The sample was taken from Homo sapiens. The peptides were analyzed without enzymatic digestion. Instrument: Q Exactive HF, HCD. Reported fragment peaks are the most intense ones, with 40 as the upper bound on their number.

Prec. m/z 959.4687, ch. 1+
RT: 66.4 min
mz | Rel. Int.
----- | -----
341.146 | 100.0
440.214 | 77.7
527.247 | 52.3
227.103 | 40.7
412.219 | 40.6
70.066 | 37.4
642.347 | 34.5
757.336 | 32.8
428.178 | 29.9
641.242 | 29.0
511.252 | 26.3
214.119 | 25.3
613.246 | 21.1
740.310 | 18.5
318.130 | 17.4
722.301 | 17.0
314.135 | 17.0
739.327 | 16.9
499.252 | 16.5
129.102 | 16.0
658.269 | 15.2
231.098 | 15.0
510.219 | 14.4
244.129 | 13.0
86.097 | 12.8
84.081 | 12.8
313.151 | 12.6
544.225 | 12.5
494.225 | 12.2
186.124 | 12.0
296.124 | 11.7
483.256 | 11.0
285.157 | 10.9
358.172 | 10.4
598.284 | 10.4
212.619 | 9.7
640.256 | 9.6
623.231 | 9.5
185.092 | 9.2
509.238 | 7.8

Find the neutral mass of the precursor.
Computed: 958.461 Da. Method: (m/z − 1.00728) × 1.

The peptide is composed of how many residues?
Residue count: 9.

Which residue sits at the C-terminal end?
Residue: leucine or isoleucine (L/I).

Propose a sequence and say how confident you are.
1. TESPENVAL: confident

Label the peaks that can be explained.
int. PEN	341.15
int. PENV	440.21
Imm-P	70.07
y6	642.35
b7	757.34
int. SPEN	428.18
b6-NH3	641.24
int. PENVA	511.25
b7-NH3	740.31
b3	318.13
int. ESP	314.14
b7-H2O	739.33
b6	658.27
b2	231.10
Imm-L/I	86.10
b5	544.23
int. ESP-H2O	296.12
int. NVA	285.16
b6-H2O	640.26